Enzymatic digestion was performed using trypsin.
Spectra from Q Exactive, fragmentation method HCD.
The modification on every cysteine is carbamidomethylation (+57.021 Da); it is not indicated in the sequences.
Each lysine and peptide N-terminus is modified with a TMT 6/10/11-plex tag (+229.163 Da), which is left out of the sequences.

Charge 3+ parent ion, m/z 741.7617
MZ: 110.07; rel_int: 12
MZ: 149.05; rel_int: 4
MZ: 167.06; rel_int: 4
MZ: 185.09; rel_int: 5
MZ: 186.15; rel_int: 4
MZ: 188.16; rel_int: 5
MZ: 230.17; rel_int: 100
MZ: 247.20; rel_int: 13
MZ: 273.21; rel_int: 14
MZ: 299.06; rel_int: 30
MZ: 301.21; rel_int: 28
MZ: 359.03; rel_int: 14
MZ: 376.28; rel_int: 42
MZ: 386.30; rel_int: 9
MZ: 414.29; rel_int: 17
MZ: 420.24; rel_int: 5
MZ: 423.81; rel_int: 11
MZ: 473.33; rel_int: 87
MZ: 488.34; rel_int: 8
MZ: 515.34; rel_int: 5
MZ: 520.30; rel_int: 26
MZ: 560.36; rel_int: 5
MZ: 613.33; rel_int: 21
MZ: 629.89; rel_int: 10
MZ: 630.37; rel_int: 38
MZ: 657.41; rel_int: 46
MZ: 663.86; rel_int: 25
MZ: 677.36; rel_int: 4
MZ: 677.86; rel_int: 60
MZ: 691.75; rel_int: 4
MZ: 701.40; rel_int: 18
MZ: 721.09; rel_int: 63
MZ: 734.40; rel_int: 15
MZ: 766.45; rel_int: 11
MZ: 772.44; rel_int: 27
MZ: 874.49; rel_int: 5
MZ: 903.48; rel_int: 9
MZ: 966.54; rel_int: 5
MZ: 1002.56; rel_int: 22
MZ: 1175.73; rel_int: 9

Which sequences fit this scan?
W[Trp->Kynurenin]FKDGEEIVPSPK [probable, 90%]

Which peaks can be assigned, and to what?
376.28 is y1; 473.33 is y2; 560.36 is y3; 657.41 is y4; 420.24 is b1; 520.30 is b4^2; 613.33 is b6^2; 677.86 is b7^2; 734.40 is b8^2; 230.17 is whole tag

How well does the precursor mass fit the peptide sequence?
With a calculated m/z of 741.7591, the error comes to +3.5 ppm.

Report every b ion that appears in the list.
b1, b4, b6, b7 and b8.